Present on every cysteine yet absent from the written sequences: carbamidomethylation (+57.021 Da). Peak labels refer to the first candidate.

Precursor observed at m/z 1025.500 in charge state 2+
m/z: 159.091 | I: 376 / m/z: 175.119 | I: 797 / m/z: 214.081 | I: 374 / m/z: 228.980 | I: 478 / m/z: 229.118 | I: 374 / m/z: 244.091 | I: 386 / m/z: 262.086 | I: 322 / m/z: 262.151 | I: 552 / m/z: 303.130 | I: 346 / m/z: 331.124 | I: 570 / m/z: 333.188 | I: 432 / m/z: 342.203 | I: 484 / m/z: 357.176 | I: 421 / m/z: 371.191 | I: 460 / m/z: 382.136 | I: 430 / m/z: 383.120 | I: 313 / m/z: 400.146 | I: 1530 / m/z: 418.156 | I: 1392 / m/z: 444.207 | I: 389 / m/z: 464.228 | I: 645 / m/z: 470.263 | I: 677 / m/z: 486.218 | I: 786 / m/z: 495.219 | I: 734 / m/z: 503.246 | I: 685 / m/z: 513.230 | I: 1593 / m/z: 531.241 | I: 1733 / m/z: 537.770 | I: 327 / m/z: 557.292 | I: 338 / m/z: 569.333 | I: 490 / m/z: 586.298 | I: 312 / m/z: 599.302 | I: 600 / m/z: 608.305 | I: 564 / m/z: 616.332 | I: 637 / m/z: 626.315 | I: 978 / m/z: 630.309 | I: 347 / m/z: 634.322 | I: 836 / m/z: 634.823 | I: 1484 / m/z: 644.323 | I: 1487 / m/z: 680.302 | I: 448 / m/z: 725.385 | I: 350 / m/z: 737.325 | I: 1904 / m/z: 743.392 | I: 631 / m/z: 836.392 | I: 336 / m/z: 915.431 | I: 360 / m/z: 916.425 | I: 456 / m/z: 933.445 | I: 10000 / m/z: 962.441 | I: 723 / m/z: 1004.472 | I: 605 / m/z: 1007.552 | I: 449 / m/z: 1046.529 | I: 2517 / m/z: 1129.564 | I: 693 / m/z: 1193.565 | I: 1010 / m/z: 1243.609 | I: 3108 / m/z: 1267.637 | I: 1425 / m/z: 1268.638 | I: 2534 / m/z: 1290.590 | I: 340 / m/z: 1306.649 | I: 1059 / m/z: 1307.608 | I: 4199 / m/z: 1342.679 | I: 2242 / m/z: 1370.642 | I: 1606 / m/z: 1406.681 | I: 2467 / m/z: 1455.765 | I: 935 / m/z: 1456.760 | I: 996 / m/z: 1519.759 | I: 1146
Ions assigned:
175.12  y(1)
214.08  b(3)-H2O
229.12  int(DL)
244.09  int(GAD)
262.09  int(NM[Oxidation])
262.15  y(2)
303.13  b(4)
331.12  int(SGAD)
333.19  y(3)
342.20  int(DLL)
357.18  int(GADL)
400.15  b(5)-H2O
418.16  b(5)
464.23  y(4)
503.25  a(6)
513.23  b(6)-H2O
531.24  b(6)
616.33  a(7)
626.32  b(7)-H2O
644.32  b(7)
680.30  y(6)
725.39  b(8)-H2O
737.33  y(7)
743.39  b(8)
836.39  y(8)
915.43  y(9)-H2O
916.43  y(9)-NH3
933.45  y(9)
1004.47  b(10)
1046.53  y(10)
1129.56  y(11)-CH4SO
1193.57  y(11)
1243.61  y(12)-CH4SO
1290.59  y(12)-NH3
1307.61  y(12)
1342.68  y(13)-CH4SO
1406.68  y(13)
1455.77  y(14)-CH4SO
1456.76  y(14)-CH4SO iso1
1519.76  y(14)
Match: SSGADLLVNM[Oxidation]LPVGSEMASR (confidence 99%)
Molecular formula: C84H144N24O31S2 | Explained intensity: 74% | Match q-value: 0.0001 | Residues whose order the peaks leave open: S1-A4, S15-E16

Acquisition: Sample conditions: organism: Metallosphaera javensis; material: whole cells; treatment: none (host monoculture). Proteins were subjected to digestion with trypsin. Recorded with HCD fragmentation (instrument: Orbitrap Exploris 480).